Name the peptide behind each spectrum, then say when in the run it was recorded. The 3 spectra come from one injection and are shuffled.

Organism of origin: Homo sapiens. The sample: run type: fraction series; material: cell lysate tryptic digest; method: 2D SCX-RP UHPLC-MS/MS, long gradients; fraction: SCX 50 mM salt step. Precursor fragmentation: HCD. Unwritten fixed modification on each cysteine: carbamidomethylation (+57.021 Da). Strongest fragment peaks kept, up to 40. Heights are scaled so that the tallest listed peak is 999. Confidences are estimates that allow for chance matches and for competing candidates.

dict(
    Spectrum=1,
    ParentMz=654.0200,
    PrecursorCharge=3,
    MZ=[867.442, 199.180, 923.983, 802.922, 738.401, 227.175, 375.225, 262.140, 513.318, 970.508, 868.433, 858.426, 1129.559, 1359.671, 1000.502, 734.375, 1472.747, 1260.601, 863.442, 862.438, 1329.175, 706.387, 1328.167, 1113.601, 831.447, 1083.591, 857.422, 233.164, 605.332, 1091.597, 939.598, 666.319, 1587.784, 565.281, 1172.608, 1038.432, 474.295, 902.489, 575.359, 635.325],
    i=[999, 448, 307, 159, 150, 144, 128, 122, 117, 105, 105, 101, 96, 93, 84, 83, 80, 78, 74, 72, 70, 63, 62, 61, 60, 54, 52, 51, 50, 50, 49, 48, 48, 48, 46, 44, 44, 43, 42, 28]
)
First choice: LLEEFRPDLIEMVLDK
Probability: 0.99
Peak annotations: 262.140 = y2; 375.225 = y3; 474.295 = y4; 605.332 = y5; 734.375 = y6; 1172.608 = y10; 738.401 = y12^2+; 802.922 = y13^2+; 867.442 = y14^2+; 923.983 = y15^2+; 227.175 = b2; 1000.502 = b8; 1113.601 = b9; 858.426 = y14-H2O^2+; 199.180 = a2
Elution time: 155.8 minutes

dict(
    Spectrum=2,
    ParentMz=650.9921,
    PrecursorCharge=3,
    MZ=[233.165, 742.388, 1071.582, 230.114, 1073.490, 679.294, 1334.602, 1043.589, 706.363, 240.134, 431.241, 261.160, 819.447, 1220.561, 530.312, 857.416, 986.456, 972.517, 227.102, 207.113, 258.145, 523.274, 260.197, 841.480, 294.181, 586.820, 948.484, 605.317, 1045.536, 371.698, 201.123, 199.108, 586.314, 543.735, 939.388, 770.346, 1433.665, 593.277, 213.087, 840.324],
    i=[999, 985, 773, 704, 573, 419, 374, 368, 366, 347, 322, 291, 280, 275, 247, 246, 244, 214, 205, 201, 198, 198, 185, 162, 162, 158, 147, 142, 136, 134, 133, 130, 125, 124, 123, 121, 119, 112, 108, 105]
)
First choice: FLGSIVNFSQ(+0.98)DPDVHFK
Probability: 0.99
Peak annotations: 294.181 = y2; 431.241 = y3; 530.312 = y4; 742.388 = y6; 371.698 = y6^2+; 857.416 = y7; 986.456 = y8; 1073.490 = y9; 1220.561 = y10; 1334.602 = y11; 1433.665 = y12; 261.160 = b2; 948.484 = b9-NH3; 233.165 = a2; 201.123 = int(SI); 213.087 = int(DP); 240.134 = int(LGS-H2O); 258.145 = int(LGS)
Elution time: 117.9 minutes

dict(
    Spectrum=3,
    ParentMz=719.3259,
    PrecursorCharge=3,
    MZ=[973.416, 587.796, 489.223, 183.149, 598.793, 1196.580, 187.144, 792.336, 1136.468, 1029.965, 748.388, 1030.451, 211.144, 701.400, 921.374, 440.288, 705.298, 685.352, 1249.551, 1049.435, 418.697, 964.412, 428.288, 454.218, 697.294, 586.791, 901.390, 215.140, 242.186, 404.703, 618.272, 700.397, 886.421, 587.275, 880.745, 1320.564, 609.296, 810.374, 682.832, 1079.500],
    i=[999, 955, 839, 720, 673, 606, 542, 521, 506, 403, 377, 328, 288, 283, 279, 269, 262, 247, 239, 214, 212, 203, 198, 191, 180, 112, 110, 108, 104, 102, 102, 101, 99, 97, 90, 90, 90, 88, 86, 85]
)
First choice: PLGSTQDHALSQESSEPGCR
Probability: 0.99
Peak annotations: 489.223 = y4; 618.272 = y5; 705.298 = y6; 792.336 = y7; 921.374 = y8; 1049.435 = y9; 1136.468 = y10; 1249.551 = y11; 901.390 = y16^2+; 973.416 = y18^2+; 1029.965 = y19^2+; 211.144 = b2; 418.697 = b8^2+; 454.218 = b9^2+; 682.832 = b13^2+; 964.412 = y18-H2O^2+; 609.296 = b12-H2O^2+; 183.149 = a2
Elution time: 43.4 minutes